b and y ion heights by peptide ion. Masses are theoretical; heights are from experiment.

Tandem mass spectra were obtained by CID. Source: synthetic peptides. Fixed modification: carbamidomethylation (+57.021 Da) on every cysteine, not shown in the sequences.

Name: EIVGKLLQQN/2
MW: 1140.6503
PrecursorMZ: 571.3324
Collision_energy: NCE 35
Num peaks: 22
243.1339 611 b2
261.1194 435 y2
320.7050 35 b6^2+
342.2024 188 b3
372.2242 846 y6^2+
377.2471 12 b7^2+
389.1779 987 y3
399.2238 59 b4
400.7349 24 y7^2+
450.2691 999 y8^2+
502.2620 317 y4
505.3057 599 b9^2+
506.8111 35 y9^2+
527.3188 212 b5
615.3461 329 y5
640.4028 188 b6
743.4410 118 y6
753.4869 952 b7
800.4625 776 y7
881.5455 658 b8
899.5309 811 y8
1009.6041 82 b9

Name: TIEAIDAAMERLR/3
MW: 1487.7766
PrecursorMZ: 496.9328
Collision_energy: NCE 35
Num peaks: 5
215.1390 50 b2
423.7343 10 y7^2+
537.7899 30 y9^2+
573.3467 60 y4
637.8297 999 y11^2+

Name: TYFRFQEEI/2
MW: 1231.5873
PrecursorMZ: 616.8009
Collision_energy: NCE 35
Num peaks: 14
261.1445 50 y2
265.1183 200 b2
284.6476 100 b4^2+
390.1871 100 y3
484.7455 799 y7^2+
486.7323 150 b7^2+
551.2536 999 b8^2+
566.2771 100 y8^2+
568.2878 300 b4
821.4152 100 y6
843.4148 500 b6
968.4836 599 y7
972.4574 450 b7
1101.5000 100 b8

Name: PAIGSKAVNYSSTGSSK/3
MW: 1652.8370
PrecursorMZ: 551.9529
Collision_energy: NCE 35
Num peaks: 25
169.0972 80 b2
282.1812 40 b3
313.1870 10 b7^2+
339.2027 20 b4
362.7213 20 b8^2+
378.1983 20 y4
408.6903 20 y8^2+
419.7427 20 b9^2+
465.7118 20 y9^2+
479.2460 50 y5
501.2744 40 b10^2+
544.7904 20 b11^2+
566.2780 110 y6
614.8120 20 y12^2+
653.3101 180 y7
658.3281 40 y13^2+
686.8388 529 y14^2+
724.4352 30 b8
743.3808 999 y15^2+
778.8994 360 y16^2+
816.3734 70 y8
838.4781 20 b9
930.4163 60 y9
1029.4847 10 y10
1100.5219 20 y11

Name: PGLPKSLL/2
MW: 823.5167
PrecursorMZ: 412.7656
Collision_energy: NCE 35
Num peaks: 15
132.1019 60 y1
155.0815 370 b2
245.1860 40 y2
268.1656 390 b3
332.2180 20 y3
335.7285 20 y6^2+
347.2183 240 b7^2+
365.2183 70 b4
460.3130 30 y4
493.3133 110 b5
557.3657 999 y5
580.3453 30 b6
670.4498 130 y6
693.4294 180 b7
727.4713 200 y7